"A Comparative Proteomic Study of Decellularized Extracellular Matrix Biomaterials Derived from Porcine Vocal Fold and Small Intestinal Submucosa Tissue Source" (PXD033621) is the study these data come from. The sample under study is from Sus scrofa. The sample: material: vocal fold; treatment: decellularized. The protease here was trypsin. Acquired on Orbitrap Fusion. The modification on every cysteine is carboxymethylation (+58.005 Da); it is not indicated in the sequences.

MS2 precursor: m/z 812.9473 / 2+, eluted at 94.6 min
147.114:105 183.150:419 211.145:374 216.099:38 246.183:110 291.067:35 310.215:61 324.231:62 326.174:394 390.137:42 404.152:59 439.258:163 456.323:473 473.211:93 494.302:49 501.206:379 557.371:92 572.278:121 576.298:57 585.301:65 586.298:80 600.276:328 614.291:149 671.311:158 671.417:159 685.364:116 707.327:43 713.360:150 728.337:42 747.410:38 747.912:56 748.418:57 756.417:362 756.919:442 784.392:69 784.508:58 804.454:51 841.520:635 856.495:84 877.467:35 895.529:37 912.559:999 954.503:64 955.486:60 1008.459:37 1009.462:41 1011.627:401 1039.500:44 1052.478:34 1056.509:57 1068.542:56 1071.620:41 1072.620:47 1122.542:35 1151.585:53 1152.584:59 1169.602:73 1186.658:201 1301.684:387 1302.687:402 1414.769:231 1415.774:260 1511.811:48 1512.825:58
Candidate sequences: not identified
Precursor neutral mass: 1623.880 Da